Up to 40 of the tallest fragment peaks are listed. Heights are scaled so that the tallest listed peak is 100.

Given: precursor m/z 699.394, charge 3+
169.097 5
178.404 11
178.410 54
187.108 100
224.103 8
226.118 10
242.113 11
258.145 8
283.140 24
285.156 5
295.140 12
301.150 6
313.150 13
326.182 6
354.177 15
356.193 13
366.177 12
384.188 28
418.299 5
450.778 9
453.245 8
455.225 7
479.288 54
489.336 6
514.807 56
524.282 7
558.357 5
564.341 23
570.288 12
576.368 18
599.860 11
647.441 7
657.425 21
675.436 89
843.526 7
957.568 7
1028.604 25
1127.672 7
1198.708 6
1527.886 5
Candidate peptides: {"[TMTpro]-LASVPAGGAVAVSAAPGSAAPA": 0.99}
Modifications: a TMTpro tag on the N-terminus; Calculated monoisotopic mass: 2095.1598 Da; Bond coverage: 12 of 21; Protein: Large ribosomal subunit protein P2 (RPLP2, P05387); Position in protein: 62-83; Organism: Homo sapiens; Order taken from the database: P5-A6, V12-A15, P16-A19, P21-A22
Peaks accounted for:
169.097 5 y2-H2O
178.404 11 ?
178.410 54 ?
187.108 100 y2
224.103 8 int PGS-H2O
226.118 10 int PAG
242.113 11 int PGS
258.145 8 y3
283.140 24 int PAGG
285.156 5 int GGAV
295.140 12 ?
301.150 6 ?
313.150 13 int APGS
326.182 6 ?
354.177 15 int PAGGA
356.193 13 ?
366.177 12 ?
384.188 28 int PGSAA
418.299 5 b1
450.778 9 ?
453.245 8 int PAGGAV
455.225 7 y6-H2O
479.288 54 ?
489.336 6 b2
514.807 56 ?
524.282 7 ?
558.357 5 b3-H2O
564.341 23 ?
570.288 12 y7
576.368 18 b3
599.860 11 ?
647.441 7 a4
657.425 21 b4-H2O
675.436 89 b4
843.526 7 b6
957.568 7 b8
1028.604 25 b9
1127.672 7 b10
1198.708 6 b11
1527.886 5 ?

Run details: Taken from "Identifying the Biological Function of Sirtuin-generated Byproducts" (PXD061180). The material is from Homo sapiens. Sample conditions: strain: HCT116; material: cell lysate; extract: soluble fraction after 48-58 °C heat gradient; multiplexed treatments: water control, O-acetyl-ADP-ribose, ADP-ribose, nicotinamide, NAD, AMP (1 mM each). Peptides were produced with trypsin as the protease. Acquisition details: instrument Orbitrap Fusion Lumos, fragmentation HCD.